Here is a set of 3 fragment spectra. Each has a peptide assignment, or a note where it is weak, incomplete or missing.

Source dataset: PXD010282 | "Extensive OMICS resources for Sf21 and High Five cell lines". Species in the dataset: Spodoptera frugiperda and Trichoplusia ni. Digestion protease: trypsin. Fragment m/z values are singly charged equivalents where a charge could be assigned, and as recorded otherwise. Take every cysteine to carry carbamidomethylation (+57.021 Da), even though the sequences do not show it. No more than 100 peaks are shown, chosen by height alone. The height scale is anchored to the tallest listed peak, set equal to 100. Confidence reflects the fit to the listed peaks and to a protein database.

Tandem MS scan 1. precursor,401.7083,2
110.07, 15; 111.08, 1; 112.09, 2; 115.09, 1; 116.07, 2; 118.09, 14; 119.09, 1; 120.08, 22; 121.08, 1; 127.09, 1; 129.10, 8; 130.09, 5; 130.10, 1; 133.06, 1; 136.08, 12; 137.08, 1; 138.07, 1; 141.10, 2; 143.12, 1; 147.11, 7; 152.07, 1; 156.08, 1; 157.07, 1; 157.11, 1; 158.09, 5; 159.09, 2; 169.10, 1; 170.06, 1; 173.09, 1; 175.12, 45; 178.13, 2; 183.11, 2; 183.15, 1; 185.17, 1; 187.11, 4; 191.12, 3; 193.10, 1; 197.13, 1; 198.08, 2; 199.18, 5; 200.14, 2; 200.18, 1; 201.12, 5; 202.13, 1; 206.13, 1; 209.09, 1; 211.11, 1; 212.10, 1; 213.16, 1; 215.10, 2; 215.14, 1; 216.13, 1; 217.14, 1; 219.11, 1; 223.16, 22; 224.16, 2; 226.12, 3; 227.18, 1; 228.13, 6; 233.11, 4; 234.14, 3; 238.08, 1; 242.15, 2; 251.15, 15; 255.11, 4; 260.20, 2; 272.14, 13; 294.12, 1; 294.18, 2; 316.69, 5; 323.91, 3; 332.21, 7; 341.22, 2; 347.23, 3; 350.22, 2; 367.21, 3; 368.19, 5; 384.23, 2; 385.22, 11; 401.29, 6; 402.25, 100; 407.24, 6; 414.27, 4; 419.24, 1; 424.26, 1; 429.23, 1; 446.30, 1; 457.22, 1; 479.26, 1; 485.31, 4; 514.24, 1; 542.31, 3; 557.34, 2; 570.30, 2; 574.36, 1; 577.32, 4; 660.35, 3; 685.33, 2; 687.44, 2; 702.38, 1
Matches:
- HIVGYDV, probability 40%
- something else, probability 60%
Labelled peaks: 110.07 is imm. H; 111.08 is imm. H isotope; 118.09 is y1; 119.09 is y1 isotope; 136.08 is imm. Y; 137.08 is imm. Y isotope; 215.10 is y2-H2O; 223.16 is a2; 224.16 is a2 isotope; 233.11 is y2; 251.15 is b2; 332.21 is b3-H2O; 350.22 is b3; 407.24 is b4; 542.31 is a5; 570.30 is b5; 685.33 is b6

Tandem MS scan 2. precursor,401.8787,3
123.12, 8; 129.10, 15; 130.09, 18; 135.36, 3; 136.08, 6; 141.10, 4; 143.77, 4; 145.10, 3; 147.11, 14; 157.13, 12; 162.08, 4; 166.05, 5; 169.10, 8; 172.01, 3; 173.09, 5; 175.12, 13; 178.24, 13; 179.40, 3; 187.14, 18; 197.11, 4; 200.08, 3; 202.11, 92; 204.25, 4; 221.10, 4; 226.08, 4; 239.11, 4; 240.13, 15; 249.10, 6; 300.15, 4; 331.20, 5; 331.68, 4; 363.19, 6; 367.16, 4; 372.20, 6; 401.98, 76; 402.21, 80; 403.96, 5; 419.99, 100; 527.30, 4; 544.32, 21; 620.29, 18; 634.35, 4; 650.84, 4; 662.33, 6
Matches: unassigned

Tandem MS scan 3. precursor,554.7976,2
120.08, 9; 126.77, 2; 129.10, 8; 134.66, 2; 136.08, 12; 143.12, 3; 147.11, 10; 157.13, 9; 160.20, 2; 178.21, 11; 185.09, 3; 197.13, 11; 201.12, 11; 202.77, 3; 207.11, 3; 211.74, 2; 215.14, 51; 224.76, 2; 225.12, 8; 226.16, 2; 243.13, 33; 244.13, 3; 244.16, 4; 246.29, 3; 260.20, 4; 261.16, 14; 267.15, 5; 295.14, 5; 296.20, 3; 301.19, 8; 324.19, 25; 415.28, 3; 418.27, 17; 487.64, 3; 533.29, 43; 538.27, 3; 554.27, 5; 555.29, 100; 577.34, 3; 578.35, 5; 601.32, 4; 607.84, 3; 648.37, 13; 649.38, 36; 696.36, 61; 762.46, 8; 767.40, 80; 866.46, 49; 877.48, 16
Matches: not identified